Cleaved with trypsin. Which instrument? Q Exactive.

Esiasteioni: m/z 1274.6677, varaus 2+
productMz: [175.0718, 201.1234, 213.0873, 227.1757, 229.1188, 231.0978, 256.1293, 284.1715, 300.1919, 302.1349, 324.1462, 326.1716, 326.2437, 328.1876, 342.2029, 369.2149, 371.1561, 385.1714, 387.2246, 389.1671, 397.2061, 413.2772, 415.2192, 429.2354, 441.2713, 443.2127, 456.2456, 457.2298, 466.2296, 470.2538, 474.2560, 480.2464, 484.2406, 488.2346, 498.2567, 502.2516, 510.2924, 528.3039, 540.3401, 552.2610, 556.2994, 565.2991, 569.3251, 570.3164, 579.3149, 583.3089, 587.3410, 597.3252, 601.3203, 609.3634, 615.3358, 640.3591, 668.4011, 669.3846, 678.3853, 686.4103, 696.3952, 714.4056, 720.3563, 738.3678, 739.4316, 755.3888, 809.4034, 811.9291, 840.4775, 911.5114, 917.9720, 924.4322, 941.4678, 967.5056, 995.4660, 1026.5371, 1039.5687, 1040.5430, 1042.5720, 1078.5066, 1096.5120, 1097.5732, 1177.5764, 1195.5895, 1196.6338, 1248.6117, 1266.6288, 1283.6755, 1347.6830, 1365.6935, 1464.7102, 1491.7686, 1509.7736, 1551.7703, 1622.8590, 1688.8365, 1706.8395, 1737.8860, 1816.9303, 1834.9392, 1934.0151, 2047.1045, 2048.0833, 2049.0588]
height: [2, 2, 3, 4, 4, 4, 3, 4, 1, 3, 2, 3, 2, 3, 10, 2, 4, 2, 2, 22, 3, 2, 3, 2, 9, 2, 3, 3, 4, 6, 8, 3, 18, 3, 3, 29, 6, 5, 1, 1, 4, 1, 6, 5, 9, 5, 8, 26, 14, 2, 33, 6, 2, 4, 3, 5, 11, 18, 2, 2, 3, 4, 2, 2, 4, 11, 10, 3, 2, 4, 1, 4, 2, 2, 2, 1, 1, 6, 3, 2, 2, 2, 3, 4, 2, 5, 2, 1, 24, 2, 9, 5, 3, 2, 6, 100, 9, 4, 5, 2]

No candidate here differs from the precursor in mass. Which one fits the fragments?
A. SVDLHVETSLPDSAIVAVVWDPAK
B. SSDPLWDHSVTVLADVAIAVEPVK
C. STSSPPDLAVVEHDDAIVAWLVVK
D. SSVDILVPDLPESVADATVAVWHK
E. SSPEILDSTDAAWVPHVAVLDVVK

SSVDILVPDLPESVADATVAVWHK, candidate D. b and y ions with a match: 3 for A, 2 for B, 0 for C, 27 for D and 2 for E.

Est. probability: 99%
Matched peaks:
284.1715  y2
470.2538  y3
569.3251  y4
640.3591  y5
739.4316  y6
840.4775  y7
911.5114  y8
1026.5371  y9
1097.5732  y10
1196.6338  y11
1283.6755  y12
1509.7736  y14
755.3888  y14^2+
1622.8590  y15
811.9291  y15^2+
1737.8860  y16
1834.9392  y17
917.9720  y17^2+
1934.0151  y18
967.5056  y18^2+
2047.1045  y19
175.0718  b2
389.1671  b4
502.2516  b5
615.3358  b6
714.4056  b7
1039.5687  b10
1491.7686  y14-H2O
1816.9303  y17-H2O
256.1293  b3-H2O
371.1561  b4-H2O
484.2406  b5-H2O
597.3252  b6-H2O
696.3952  b7-H2O
474.2560  a5
587.3410  a6
686.4103  a7
201.1234  int TV
213.0873  int PD
227.1757  int IL
229.1188  int DI
302.1349  int SVD
324.1462  int WH
326.1716  int PDL
326.2437  int ILV
328.1876  int VDI
342.2029  int DIL
415.2192  int SVDI
441.2713  int VDIL
552.2610  int PDLPE
2048.0833  y19 isotope
2049.0588  y19 2nd isotope